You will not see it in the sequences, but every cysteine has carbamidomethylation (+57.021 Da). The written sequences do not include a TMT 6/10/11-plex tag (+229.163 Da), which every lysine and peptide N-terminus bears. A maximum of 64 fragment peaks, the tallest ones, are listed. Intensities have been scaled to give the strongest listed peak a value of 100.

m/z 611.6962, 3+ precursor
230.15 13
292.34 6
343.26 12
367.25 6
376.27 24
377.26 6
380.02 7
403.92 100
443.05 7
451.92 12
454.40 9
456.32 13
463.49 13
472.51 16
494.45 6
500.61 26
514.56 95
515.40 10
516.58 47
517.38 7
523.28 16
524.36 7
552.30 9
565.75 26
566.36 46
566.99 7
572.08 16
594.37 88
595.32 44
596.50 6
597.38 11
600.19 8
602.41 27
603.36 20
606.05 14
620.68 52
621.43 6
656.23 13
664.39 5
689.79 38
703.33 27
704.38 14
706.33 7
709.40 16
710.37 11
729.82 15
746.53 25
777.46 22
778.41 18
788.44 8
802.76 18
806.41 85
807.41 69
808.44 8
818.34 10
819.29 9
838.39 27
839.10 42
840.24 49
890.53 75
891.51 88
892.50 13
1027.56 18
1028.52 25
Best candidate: LYSLALHPN[Deamidated]AFK
Confidence: very strong, 98%
Molecular formula: C82[13C]8H139N17[15N]2O21 | Calculated mass: 1832.0602 Da | Mass error: +3.6 ppm | Bond coverage: 10 of 11 | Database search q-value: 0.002 | Protein: DNA-dependent protein kinase catalytic subunit (PRKDC, P78527) | Taxon: Homo sapiens | Order taken from the database: S3-L4
Assigned peaks:
b1 343.26
y1 376.27
y1 iso1 377.26
y5++ 403.92
y6++ 472.51
b7++ 514.56
y2 523.28
y2 iso1 524.36
y3 594.37
y3 iso1 595.32
b9++ or y9++ 620.68
y10++ 664.39
b4 706.33
y4 709.40
b5 777.46
y5-H2O 788.44
y5 806.41
b6 890.53
b7 1027.56

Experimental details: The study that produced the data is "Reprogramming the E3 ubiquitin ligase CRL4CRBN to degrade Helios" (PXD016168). The sample was obtained from Homo sapiens. Recorded for this sample: run type: fraction series; strain: Jurkat; material: cells; health: T-cell acute lymphoblastic leukemia cell line; time: 4 hours; tmt channels: vehicle (DMSO) x3, ALV1 1 µM, ALV2 1 µM; fraction: 6. The proteins underwent trypsin digestion. Spectra were recorded on Orbitrap Fusion Lumos using CID fragmentation. MS2 resolution: low (0.5 m/z tolerance).